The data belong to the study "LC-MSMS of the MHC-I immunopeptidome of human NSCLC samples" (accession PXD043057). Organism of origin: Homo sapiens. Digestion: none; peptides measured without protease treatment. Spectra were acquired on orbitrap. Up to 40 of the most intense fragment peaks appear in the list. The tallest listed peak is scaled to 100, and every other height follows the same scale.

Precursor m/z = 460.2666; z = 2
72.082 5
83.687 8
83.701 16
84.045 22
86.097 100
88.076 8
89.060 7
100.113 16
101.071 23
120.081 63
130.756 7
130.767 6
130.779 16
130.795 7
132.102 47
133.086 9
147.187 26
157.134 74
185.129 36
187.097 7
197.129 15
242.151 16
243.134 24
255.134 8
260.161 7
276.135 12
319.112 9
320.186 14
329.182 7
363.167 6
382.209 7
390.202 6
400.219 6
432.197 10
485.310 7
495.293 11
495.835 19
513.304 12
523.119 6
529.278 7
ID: ALLGSAFQL
Probability: 65%
Other candidates: AIEKAFQL (prob. 30%)
Different peptides fit this precursor.
Observed mass: 918.519 Da
Interpreted peaks (best match):
imm Q-NH3: 84.05
imm L/I: 86.10
imm Q: 101.07
imm F: 120.08
y1: 132.10
a2: 157.13
b2: 185.13
y2-H2O: 242.15
y2-NH3: 243.13
y2: 260.16
internal FQ: 276.14
internal LGSA: 329.18
internal GSAF: 363.17
y3-NH3: 390.20
a6: 485.31
b6-H2O: 495.29
b6: 513.30